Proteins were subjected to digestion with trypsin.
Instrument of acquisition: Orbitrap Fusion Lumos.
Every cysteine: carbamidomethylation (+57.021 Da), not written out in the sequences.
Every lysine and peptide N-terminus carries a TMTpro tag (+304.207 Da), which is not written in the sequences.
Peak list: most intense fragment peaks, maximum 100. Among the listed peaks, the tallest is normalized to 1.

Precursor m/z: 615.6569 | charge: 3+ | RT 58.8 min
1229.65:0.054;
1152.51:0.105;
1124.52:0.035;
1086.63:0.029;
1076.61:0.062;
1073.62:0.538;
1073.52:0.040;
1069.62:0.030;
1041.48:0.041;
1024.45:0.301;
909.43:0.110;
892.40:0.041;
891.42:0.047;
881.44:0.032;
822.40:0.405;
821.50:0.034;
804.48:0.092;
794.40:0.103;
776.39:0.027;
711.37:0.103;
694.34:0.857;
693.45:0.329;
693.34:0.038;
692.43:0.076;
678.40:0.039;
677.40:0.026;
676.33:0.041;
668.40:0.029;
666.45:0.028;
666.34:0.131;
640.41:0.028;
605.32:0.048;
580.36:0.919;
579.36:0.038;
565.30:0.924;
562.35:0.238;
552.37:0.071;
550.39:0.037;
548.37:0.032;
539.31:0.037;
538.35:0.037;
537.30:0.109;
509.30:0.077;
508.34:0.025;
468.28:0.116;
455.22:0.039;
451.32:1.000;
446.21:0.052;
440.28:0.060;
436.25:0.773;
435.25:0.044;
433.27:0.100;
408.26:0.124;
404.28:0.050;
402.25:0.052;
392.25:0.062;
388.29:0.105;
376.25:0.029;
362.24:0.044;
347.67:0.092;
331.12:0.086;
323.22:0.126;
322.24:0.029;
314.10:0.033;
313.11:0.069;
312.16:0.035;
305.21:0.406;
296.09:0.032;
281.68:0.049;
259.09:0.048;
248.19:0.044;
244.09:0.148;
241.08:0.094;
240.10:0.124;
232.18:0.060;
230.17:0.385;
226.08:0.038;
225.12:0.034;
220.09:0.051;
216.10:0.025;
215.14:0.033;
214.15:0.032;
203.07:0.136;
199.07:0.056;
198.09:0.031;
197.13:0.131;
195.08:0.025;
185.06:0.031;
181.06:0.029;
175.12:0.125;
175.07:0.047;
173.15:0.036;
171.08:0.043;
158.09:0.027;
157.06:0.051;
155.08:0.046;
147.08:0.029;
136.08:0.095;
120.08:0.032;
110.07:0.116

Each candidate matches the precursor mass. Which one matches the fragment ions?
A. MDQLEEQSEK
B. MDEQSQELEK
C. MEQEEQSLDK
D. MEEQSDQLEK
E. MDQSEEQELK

Pick D, MEEQSDQLEK.

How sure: almost certain
Peak identities: 451.32 y1+, 580.36 y2+, 693.45 y3+, 821.50 y4+, 436.25 b1+, 565.30 b2+, 694.34 b3+, 822.40 b4+, 909.43 b5+, 1024.45 b6+, 1152.51 b7+, 562.35 y2-H2O+, 281.68 y2-H2O++, 804.48 y4-NH3+, 402.25 y4-H2O++, 676.33 b3-H2O+, 891.42 b5-H2O+, 892.40 b5-NH3+, 408.26 a1+, 537.30 a2+, 666.34 a3+, 794.40 a4+, 881.44 a5+, 1124.52 a7+, 175.07 int(SD-CO), 185.06 int(SD-H2O), 198.09 int(QS-H2O), 203.07 int(SD), 216.10 int(QS), 241.08 int(EE-H2O), 244.09 int(DQ), 259.09 int(EE), 313.11 int(QSD-H2O), 331.12 int(QSD), 305.21 tag ion